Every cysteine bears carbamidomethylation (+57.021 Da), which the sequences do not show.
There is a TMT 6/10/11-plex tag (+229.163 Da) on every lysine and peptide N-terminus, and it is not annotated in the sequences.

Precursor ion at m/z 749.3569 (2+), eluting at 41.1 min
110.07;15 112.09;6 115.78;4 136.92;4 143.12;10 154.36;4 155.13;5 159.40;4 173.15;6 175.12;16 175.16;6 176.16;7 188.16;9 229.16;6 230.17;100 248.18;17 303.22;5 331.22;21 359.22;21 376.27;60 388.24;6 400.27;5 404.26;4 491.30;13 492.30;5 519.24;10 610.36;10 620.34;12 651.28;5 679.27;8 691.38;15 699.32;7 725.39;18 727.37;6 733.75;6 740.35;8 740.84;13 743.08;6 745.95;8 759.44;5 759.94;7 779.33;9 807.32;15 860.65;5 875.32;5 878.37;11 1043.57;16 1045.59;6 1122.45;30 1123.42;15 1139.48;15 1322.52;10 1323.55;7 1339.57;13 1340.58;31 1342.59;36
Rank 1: ECCQAEDK [99%]
Modifications: only the fixed ones
Monoisotopic mass: 1496.7005 Da
Explained intensity: 50%
Bond coverage: 7 of 7
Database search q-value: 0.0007
Protein match: Albumin (ALB, P02769)
Position in protein: 190-197
Measured neutral mass: 1496.699 Da
Termini: one end was not made by the enzyme
Order taken from the database: none
Interpreted peaks:
110.07;15[n/a] 112.09;6[n/a] 115.78;4[n/a] 136.92;4[n/a] 143.12;10[n/a] 154.36;4[n/a] 155.13;5[n/a] 159.40;4[n/a] 173.15;6[n/a] 175.12;16[n/a] 175.16;6[n/a] 176.16;7[n/a] 188.16;9[n/a] 229.16;6[n/a] 230.17;100[intact tag] 248.18;17[n/a] 303.22;5[n/a] 331.22;21[a1] 359.22;21[b1] 376.27;60[y1] 388.24;6[n/a] 400.27;5[n/a] 404.26;4[n/a] 491.30;13[y2] 492.30;5[n/a] 519.24;10[b2] 610.36;10[n/a] 620.34;12[y3] 651.28;5[a3] 679.27;8[b3] 691.38;15[y4] 699.32;7[n/a] 725.39;18[n/a] 727.37;6[n/a] 733.75;6[n/a] 740.35;8[parent-H2O^2+] 740.84;13[parent-NH3^2+] 743.08;6[n/a] 745.95;8[n/a] 759.44;5[n/a] 759.94;7[n/a] 779.33;9[a4] 807.32;15[b4] 860.65;5[n/a] 875.32;5[n/a] 878.37;11[b5] 1043.57;16[n/a] 1045.59;6[n/a] 1122.45;30[b7] 1123.42;15[n/a] 1139.48;15[y7] 1322.52;10[n/a] 1323.55;7[n/a] 1339.57;13[n/a] 1340.58;31[n/a] 1342.59;36[n/a]

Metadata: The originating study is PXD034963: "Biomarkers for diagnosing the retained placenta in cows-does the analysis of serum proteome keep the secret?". The sample under study is from Bos taurus. Recorded for this sample: material: serum; time: 12-24 h after calving; mixed groups: retained placenta and physiologic puerperium samples plus pooled internal standard. Proteolysis was carried out with trypsin. Instrument | Q Exactive.